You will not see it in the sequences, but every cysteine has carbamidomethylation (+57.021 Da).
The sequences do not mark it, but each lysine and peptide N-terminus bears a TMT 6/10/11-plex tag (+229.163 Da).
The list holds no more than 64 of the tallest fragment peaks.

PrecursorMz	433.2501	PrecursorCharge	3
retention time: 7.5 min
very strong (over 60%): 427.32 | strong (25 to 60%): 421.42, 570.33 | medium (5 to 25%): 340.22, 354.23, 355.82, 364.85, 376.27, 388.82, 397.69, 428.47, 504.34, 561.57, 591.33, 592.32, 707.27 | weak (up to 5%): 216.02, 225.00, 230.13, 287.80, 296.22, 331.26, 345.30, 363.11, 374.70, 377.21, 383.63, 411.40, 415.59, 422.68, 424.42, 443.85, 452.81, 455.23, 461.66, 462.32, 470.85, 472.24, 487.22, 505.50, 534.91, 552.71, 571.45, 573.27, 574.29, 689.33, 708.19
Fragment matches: 376.27 = y1 +K; 504.34 = y2 +Q; 591.33 = y3 +S; 296.22 = y3^2+; 364.85 = y4^2+ +H; 455.23 = b2 +PQ; 570.33 = b3 +D; 707.27 = b4 +H; 354.23 = b4^2+; 397.69 = b5^2+ +S; 461.66 = b6^2+ +Q; 377.21 = y1 13C; 505.50 = y2 13C; 571.45 = b3 13C; 592.32 = y3 13C; 708.19 = b4 13C
Suggested sequence: PQDHSQK
Assignment confidence: near certain
Modifications: only the fixed ones; Theoretical neutral mass: 1296.7192 Da; Precursor error: +7.1 ppm; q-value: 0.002; Protein's organism: Escherichia coli; Observed mass: 1296.728 Da

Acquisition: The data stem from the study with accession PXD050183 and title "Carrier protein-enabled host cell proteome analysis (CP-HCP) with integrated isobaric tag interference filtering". The sample was prepared from Escherichia coli. Experimental condition: strain: DH5-alpha; material: cell lysate digest; medium: LB broth. Proteins were digested with trypsin. Instrument used: Orbitrap Fusion. Fragmentation used: CID. The fragment scans are low resolution (about ±0.5 m/z).